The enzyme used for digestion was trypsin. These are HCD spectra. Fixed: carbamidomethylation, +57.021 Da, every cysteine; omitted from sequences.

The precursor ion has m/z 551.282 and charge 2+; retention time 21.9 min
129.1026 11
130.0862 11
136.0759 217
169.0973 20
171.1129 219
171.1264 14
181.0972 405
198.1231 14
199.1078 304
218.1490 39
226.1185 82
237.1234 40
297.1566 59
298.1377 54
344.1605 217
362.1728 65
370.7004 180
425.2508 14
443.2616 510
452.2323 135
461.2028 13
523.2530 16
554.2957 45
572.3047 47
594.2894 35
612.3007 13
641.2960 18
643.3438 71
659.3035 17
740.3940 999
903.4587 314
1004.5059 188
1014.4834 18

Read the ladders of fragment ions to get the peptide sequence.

A precursor at m/z 551.282 with charge 2+ means a neutral mass of 1100.549 Da.

y ladder, read from the C-terminal end, beginning with water plus a proton (19.018):
y2 218.1490: +199.1312 = a gap consistent with A + K
y4 443.2616: +225.1126 = a gap consistent with P + Q
y5 572.3047: +129.0431 = E
y6 643.3438: +71.0391 = A
y7 740.3940: +97.0502 = P
y8 903.4587: +163.0647 = Y
y9 1004.5059: +101.0472 = T
Step from the final y ion to the whole peptide (MH+): 97.05 = P

b ions: N-terminus first, starting mass one proton (1.007):
b2 199.1078: +198.1005 = a gap consistent with P + T
b3 362.1728: +163.0650 = Y
b? 659.3035: +297.1307 = an open gap

Sequence with mass gaps: PTYPAE(225.1126 Da)(199.1312 Da).

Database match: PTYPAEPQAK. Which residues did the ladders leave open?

The gap of 225.1126 is PQ, calculated 225.111.
The gap of 199.1312 is AK, calculated 199.132.
Whole peptide: calculated 1100.550 Da, measured 1100.549.

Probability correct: 0.99
Peak labels: y2+ = 218.1490 | y4+ = 443.2616 | y5+ = 572.3047 | y6+ = 643.3438 | y7+ = 740.3940 | y7++ = 370.7004 | y8+ = 903.4587 | y8++ = 452.2323 | y9+ = 1004.5059 | b2+ = 199.1078 | b3+ = 362.1728 | b6+ = 659.3035 | y1-H2O+ = 129.1026 | y1-NH3+ = 130.0862 | y4-H2O+ = 425.2508 | y5-H2O+ = 554.2957 | b2-H2O+ = 181.0972 | b3-H2O+ = 344.1605 | b6-H2O+ = 641.2960 | a2+ = 171.1129 | PA internal = 169.0973 | PQ-CO internal = 198.1231 | PQ internal = 226.1185 | PQA internal = 297.1566 | PAE internal = 298.1377 | YPAE internal = 461.2028 | PAEPQ internal = 523.2530 | PAEPQA internal = 594.2894 | imm(Y) = 136.0759